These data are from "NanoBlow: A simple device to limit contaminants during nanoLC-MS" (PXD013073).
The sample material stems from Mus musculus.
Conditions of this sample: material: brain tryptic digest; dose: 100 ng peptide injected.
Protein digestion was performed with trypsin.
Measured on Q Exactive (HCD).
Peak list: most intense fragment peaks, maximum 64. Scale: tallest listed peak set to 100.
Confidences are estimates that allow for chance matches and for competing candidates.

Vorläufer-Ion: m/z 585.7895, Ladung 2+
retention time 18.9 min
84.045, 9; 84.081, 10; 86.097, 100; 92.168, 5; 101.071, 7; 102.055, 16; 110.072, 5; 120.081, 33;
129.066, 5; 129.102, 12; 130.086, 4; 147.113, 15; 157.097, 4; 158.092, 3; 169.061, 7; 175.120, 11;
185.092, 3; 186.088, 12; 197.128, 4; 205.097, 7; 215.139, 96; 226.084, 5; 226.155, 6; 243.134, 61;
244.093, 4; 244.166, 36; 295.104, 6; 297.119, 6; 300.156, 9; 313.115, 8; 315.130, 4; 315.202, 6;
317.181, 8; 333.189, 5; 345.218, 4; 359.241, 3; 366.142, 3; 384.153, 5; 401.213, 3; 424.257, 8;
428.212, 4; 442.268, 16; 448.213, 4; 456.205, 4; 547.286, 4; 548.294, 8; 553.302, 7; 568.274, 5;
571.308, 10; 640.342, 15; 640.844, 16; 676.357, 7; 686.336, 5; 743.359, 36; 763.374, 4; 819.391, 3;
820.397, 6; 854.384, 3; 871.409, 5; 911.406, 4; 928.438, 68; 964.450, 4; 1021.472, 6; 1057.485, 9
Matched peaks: y1 +K (147.113) | y2 +P (244.166) | y3 +T (345.218) | y4 +P (442.268) | y5 +E (571.308) | y6 +D (686.336) | y7 +G (743.359) | y8 +Q (871.409) | y9 +G (928.438) | y10 +E (1057.485) | b2 +LE (243.134) | b3 +G (300.156) | b4 +Q (428.212) | y1-18 (129.102) | y1-17 (130.086) | y2-18 (226.155) | y4-18 (424.257) | y5-18 (553.302) | y8-17 (854.384) | y9-17 (911.406) | y9-17(2+) (456.205) | a2 (215.139) | internal GQ-28 (158.092) | internal GQ (186.088) | internal EGQ-18 (297.119) | internal EGQ (315.130) | imm E-18 (84.045) | imm K-17 (84.081) | imm L/I (86.097) | imm Q (101.071) | imm E (102.055)
Peptide: LEGQGDEPTPK [almost certain]
Mods: none
Formula: C49H79N13O20
Precursor error: +6.8 ppm
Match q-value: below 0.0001
Observed mass: 1169.564 Da
Residues the ladder does not order: none